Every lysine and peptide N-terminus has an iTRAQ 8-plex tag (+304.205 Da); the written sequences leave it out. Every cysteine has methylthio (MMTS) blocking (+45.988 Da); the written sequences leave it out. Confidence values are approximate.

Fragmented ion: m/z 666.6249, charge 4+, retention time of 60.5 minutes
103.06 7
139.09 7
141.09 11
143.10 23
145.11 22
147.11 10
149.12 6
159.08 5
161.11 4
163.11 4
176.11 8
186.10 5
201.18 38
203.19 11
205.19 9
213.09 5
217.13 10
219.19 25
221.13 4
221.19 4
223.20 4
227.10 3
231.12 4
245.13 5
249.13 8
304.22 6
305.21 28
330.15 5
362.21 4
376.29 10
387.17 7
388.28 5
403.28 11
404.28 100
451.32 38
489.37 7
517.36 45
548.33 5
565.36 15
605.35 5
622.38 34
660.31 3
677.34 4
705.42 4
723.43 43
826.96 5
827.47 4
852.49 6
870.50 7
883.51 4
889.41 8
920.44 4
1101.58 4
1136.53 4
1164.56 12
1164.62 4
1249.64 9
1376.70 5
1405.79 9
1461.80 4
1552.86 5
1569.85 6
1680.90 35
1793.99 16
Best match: VLPFFERPDFQLFTGNK
Confidence: secure, 99%
PTMs: only the fixed ones
Mass error: -1.0 ppm
Explained intensity: 55%
Bond coverage: 8 of 16
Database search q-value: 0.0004
Protein: ERO1-like protein alpha (ERO1A, Q96HE7)
Location: 318-334
Taxon: Homo sapiens
Order taken from the database: P3-Q11
What each peak is:
b1 404.28
b2 517.36
y4 723.43
y1 451.32
b11 1680.90
y3 622.38
tag ion 305.21
b12 1793.99
y2 565.36
a1 376.29
int(PF-CO) 217.13
y5 870.50
a2 489.37
y5-H2O 852.49
int(PD) 213.09
int(PF) 245.13
y2-NH3 548.33
y3-NH3 605.35
int(TG) 159.08
y4-H2O 705.42

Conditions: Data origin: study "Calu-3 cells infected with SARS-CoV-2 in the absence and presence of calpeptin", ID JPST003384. Material from Homo sapiens was analysed. Sample conditions: strain: Calu-3; material: cells. enzyme=trypsin. Note that the instrument was TripleTOF 5600.